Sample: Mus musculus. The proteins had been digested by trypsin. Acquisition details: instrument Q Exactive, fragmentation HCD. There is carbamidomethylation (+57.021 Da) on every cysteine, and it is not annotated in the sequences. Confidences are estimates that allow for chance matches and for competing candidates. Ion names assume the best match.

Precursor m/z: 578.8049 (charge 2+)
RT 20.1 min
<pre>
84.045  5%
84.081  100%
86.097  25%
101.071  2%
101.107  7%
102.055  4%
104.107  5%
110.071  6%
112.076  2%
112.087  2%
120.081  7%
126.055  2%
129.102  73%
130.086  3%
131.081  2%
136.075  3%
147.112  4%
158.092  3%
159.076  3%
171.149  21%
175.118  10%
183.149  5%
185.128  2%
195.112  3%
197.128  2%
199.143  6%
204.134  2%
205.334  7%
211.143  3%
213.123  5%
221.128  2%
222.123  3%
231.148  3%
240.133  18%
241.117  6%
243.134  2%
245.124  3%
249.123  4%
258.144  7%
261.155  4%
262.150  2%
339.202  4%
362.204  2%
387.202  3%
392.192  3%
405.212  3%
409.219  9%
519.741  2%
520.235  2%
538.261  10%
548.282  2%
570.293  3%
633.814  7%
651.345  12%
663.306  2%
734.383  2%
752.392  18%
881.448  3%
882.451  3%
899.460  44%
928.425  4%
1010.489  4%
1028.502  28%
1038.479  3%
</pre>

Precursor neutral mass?
(m/z − 1.00728) × 2 = 1155.595 Da.

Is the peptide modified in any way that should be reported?
No, none to report.

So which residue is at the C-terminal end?
Arginine, R.

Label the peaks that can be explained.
[(175.12, "y1"), (262.15, "y2"), (409.22, "y3"), (538.26, "y4"), (651.35, "y5"), (752.39, "y6"), (899.46, "y7"), (1028.50, "y8"), (258.14, "b2"), (405.21, "b3"), (158.09, "y1-NH3"), (245.12, "y2-NH3"), (392.19, "y3-NH3"), (734.38, "y6-H2O"), (881.45, "y7-H2O"), (1010.49, "y8-H2O"), (240.13, "b2-H2O"), (241.12, "b2-NH3"), (387.20, "b3-H2O"), (101.11, "a1"), (570.29, "prec-NH3(2+)"), (221.13, "internal FT-CO"), (243.13, "internal LE"), (249.12, "internal FT"), (362.20, "internal FTL"), (84.05, "imm E-H2O"), (84.08, "imm K-NH3"), (86.10, "imm L/I"), (102.06, "imm E"), (112.09, "imm R-NH3"), (120.08, "imm F"), (882.45, "y7-H2O iso1")]

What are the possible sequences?
#1 KEFTLEFSR (firm, 99%)

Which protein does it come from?
Sarcoplasmic/endoplasmic reticulum calcium ATPase 1 (Atp2a1, Q8R429), residues 481 to 489; the same sequence is also encoded elsewhere (other genes: 2).

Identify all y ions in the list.
y1, y2, y3, y4, y5, y6, y7 and y8.